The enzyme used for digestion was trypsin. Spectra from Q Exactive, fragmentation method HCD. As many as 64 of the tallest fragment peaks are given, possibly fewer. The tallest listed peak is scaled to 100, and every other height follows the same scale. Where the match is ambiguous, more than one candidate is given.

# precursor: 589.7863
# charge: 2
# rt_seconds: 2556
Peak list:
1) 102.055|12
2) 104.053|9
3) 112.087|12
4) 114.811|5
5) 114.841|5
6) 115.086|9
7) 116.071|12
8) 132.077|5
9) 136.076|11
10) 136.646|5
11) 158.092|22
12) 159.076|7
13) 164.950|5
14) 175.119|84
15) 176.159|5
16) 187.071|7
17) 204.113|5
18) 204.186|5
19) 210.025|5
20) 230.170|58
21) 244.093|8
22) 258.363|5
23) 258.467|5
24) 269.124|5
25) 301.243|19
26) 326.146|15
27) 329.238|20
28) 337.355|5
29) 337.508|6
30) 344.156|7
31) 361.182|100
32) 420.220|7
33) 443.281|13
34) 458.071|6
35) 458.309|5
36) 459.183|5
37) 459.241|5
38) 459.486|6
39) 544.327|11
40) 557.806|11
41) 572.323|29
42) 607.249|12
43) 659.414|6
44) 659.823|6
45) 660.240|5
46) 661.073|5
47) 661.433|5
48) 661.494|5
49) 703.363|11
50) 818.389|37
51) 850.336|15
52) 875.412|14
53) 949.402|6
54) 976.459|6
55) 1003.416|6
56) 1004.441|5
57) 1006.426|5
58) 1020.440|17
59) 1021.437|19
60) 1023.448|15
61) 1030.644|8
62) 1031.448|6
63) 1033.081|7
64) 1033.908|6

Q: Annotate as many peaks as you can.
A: 102.055 imm E, 104.053 imm M, 112.087 imm R-NH3, 158.092 y1-NH3, 159.076 int. GE-CO, 175.119 y1, 187.071 int. GE, 230.170 intact tag, 244.093 int. NE, 301.243 a1, 329.238 b1, 344.156 y3-NH3, 361.182 y3, 443.281 b2, 459.183 y4-NH3, 544.327 a3, 572.323 b3, 607.249 y5, 703.363 b4, 818.389 b5, 850.336 y7, 875.412 b6

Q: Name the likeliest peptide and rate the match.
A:
- [TMT6plex]-VNEMDGER | near certain, 99%

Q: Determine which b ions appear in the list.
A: b1, b2, b3, b4, b5 and b6.

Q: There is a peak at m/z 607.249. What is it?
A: The m/z 607.249 peak is y5, meaning the last 5 residues (MDGER), charge 1+.

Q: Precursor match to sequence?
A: The m/z should be 589.7873 in theory, so the error is -1.7 ppm.